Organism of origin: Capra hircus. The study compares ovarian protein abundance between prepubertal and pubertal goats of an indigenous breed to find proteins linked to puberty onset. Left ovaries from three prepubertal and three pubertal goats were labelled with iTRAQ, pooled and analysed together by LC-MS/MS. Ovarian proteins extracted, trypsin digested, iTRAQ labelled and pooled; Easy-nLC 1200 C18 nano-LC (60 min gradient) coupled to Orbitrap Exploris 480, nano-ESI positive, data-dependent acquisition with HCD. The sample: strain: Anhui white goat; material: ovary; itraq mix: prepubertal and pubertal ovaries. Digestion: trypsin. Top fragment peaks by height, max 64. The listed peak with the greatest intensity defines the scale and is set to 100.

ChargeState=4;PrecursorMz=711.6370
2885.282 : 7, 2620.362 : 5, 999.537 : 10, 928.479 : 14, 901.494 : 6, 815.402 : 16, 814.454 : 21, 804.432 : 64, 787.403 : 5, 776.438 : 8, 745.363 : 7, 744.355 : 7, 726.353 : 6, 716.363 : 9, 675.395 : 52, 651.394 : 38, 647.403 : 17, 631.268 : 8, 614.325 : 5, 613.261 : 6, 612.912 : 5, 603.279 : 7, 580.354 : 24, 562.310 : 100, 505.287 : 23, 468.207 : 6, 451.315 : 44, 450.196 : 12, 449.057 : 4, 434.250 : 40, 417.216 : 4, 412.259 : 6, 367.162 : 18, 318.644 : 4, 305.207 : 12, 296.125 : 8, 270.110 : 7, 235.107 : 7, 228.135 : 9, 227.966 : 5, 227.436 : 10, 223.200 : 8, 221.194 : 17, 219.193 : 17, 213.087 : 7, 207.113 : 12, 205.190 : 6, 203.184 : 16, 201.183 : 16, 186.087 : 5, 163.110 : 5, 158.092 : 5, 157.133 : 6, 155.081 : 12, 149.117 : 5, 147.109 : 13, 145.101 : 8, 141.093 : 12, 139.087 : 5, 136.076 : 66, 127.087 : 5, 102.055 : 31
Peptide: (itraq8)-EAGIEPGPDTYLALLNAYAEK(itraq8)
Confidence: 0.99
Could also be: n/a
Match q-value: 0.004; Precursor neutral mass: 2842.519 Da
Labelled peaks:
102.055  immonium E
127.087  internal PG-CO
136.076  immonium Y
155.081  internal PG
158.092  internal NA-CO
186.087  internal NA
207.113  internal AY-CO
213.087  internal PD
228.135  internal LN
235.107  internal AY
434.250  b1
451.315  y1
468.207  internal PGPDT
505.287  b2
562.310  b3
580.354  y2
631.268  internal PGPDTY
647.403  a4
651.394  y3
675.395  b4
776.438  a5
804.432  b5
814.454  y4
901.494  b6
999.537  y6